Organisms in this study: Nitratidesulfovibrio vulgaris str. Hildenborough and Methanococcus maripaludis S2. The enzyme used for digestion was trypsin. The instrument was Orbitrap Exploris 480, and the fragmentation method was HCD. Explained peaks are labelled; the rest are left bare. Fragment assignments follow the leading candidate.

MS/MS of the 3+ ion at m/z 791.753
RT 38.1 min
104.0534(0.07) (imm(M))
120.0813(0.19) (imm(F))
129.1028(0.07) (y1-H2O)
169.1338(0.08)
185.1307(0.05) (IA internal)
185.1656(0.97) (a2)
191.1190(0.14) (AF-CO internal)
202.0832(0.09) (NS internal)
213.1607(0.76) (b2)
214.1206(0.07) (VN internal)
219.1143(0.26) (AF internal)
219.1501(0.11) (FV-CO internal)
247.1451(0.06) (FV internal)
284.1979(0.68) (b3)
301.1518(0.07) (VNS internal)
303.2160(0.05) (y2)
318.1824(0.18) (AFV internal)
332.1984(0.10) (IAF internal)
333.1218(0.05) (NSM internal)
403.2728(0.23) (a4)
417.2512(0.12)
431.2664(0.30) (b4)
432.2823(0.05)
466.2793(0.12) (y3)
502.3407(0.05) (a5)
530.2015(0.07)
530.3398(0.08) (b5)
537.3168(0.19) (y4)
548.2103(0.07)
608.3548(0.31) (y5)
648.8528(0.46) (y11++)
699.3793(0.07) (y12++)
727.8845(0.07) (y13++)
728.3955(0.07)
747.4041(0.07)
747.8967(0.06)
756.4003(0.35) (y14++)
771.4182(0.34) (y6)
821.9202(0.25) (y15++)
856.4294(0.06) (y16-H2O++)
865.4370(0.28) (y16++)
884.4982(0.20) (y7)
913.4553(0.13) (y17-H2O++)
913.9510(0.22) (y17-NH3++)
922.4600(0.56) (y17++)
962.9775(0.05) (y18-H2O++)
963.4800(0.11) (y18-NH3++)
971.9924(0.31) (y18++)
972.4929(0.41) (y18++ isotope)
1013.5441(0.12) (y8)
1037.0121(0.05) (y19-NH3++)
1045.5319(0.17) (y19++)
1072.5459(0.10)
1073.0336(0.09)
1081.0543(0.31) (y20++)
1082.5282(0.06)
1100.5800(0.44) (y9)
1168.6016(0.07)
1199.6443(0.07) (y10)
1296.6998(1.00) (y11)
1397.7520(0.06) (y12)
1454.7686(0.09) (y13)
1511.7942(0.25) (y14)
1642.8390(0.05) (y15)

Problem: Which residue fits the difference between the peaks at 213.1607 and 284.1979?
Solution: gap=71.0372; residue=alanine (A); residue mass=71.0371

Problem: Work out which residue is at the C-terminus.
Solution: K (lysine).

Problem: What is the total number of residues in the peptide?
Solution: 22 residues.

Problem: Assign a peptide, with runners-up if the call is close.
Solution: VIAFVNSMGGTPVSELYAAYRK
Conf.: 99%

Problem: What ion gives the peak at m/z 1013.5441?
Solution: m/z 1013.5441: y8, the last 8 residues (ELYAAYRK), charge 1+.